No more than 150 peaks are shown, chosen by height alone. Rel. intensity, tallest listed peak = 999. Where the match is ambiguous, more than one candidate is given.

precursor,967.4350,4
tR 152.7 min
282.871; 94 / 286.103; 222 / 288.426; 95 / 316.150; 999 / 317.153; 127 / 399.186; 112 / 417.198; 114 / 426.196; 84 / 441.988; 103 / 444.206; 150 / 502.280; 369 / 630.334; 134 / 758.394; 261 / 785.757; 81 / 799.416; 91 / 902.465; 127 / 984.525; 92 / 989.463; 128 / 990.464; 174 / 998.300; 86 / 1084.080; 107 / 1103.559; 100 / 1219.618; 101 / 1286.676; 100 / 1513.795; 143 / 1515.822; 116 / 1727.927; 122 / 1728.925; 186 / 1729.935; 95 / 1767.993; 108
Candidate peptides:
1) DSTLIMQLLRDNLTLWTSDSC(cam)QADGEDSEQQPAE, toss-up, 60%
2) none of these, toss-up, 40%
Neutral mass: 3865.711 Da
What each peak is: y3 at 316.15 | b3-H2O at 286.10 | b15 iso1 at 1728.93 | y4 at 444.21 | b13 at 1513.80 | b8 at 902.47 | y3 iso1 at 317.15 | b15 at 1727.93 | b4 at 417.20 | b4-H2O at 399.19 | b11 at 1286.68 | b15 iso2 at 1729.94 | b14-NH3++ at 799.42 | y4-H2O at 426.20

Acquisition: Source species: Sparus aurata. Sample conditions: material: skin mucus; treatment: hypoxia. The peptides result from digestion with trypsin. Data were collected on Q Exactive.